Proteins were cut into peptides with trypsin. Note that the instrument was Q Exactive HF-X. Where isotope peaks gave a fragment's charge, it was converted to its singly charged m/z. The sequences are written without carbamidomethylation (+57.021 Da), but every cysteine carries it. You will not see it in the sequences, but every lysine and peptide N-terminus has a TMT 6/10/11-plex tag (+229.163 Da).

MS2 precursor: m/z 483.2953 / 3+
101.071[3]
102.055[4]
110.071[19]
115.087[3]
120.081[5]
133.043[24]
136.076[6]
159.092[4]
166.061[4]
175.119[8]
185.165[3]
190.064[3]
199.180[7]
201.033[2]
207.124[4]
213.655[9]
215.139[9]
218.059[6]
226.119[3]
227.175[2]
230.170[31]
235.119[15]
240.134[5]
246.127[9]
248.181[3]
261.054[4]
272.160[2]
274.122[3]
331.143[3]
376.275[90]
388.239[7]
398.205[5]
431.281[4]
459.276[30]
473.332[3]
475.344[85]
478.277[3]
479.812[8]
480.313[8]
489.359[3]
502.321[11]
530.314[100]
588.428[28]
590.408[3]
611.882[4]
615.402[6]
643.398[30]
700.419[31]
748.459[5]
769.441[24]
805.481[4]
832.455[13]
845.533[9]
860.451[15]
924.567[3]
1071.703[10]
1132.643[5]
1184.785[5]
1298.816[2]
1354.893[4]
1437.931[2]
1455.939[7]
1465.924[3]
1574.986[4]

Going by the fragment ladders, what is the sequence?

Converting the precursor at m/z 483.2953 (3+) to neutral mass gives 1446.864 Da.

The y ions, taken from the C-terminus, build up from water plus a proton (19.018):
y1 376.275: +357.257 = K(+229.16)
y2 475.344: +99.069 = V
y3 588.428: +113.084 = L/I
y4 748.459: +160.031 = C(+57.02)
y5 805.481: +57.022 = G
MH+ - last y ion: 642.39 = an open gap

Reading from the N-terminal end, the b series starts at a proton (1.007):
b2 388.239: +387.232 = tentatively A + S, or G + T, after taking off the terminal +229.16, order unknown
b3 459.276: +71.037 = A
b4 530.314: +71.038 = A
b5 643.398: +113.084 = L/I
b6 700.419: +57.021 = G
b7 860.451: +160.032 = C(+57.02)
Last b ion to MH+ minus water: 569.41 = an open gap

From these steps alone: <gap 387.232>AALGCLVK. L stands for leucine or isoleucine, which have the same mass.

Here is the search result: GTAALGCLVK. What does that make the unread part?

387.232 Da is (+229.16)-GT, whose residues add up to 387.232.
Peptide mass: 1446.863 Da (calculated).

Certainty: 99%
Peak identities: y1 (376.275); y2 (475.344); y3 (588.428); y4 (748.459); y5 (805.481); b2 (388.239); b3 (459.276); b4 (530.314); b5 (643.398); b6 (700.419); b7 (860.451); a3 (431.281); a4 (502.321); a5 (615.402); a7 (832.455); int(GC-28) (190.064); int(GC) (218.059); int(CL-28) (246.127); int(CL) (274.122); int(LGC) (331.143); imm(C(cam)) (133.043); cleaved tag (230.170)